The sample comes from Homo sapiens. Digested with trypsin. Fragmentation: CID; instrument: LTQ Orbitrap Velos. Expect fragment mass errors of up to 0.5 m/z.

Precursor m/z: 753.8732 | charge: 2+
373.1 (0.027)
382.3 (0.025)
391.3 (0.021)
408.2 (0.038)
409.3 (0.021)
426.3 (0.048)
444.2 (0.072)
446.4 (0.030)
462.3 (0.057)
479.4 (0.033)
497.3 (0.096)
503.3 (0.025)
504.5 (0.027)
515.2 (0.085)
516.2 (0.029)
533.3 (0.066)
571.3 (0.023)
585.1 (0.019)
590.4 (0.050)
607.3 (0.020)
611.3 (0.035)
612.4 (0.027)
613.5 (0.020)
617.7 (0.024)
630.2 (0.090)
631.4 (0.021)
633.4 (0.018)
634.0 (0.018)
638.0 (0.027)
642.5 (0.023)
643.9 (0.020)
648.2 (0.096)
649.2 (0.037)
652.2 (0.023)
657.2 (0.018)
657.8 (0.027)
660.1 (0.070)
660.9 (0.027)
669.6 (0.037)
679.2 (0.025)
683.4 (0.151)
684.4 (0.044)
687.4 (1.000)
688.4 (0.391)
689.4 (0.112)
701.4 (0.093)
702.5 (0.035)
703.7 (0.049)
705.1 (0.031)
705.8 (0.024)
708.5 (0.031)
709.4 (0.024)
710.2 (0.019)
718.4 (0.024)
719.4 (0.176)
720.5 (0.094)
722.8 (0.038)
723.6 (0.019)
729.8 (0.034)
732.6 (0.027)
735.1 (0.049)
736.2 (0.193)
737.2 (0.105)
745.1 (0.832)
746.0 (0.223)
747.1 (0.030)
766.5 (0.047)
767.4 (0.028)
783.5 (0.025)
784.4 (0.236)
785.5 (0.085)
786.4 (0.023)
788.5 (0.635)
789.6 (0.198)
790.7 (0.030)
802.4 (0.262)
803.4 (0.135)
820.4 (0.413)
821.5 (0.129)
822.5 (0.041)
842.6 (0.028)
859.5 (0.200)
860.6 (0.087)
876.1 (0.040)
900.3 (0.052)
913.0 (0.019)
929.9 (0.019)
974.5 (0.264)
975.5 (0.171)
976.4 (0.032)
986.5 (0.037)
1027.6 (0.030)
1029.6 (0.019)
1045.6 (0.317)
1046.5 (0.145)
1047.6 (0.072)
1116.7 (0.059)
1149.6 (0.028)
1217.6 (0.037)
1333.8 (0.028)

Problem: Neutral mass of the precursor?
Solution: The value is 1505.732 Da, the product of (m/z − 1.00728) and 2.

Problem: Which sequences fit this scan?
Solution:
- STTTAADATPSGSLAR, 99%

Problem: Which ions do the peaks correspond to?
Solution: 687.4 (y7) | 745.1 (parent-H2O(2+)) | 788.5 (y8) | 820.4 (b9) | 688.4 (y7 iso1) | 1045.6 (y11) | 974.5 (y10) | 802.4 (b9-H2O) | 859.5 (y9) | 789.6 (y8 iso1) | 719.4 (b8) | 975.5 (y10 iso1) | 1046.5 (y11 iso1) | 803.4 (b9-H2O iso1) | 821.5 (b9 iso1) | 648.2 (b7) | 720.5 (b8 iso1) | 701.4 (b8-H2O or y15-H2O(2+)) | 630.2 (b7-H2O) | 860.6 (y9 iso1) | 515.2 (b6-H2O) | 444.2 (b5-H2O) | 533.3 (b6) | 1116.7 (y12) | 462.3 (b5) | 590.4 (y6) | 986.5 (b11-H2O) | 1217.6 (y13) | 649.2 (b7 iso1) | 446.4 (y4) | 1027.6 (y11-H2O) | 516.2 (b6-H2O iso1) | 373.1 (b4-H2O) | 503.3 (y5) | 391.3 (b4) | 631.4 (b7-H2O iso1)

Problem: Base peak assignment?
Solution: The signal at m/z 687.4 corresponds to y7, namely the last 7 residues (PSGSLAR), charge 1+.

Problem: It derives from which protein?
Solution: Coronin-1B (CORO1B, Q9BR76), residues 431 to 446.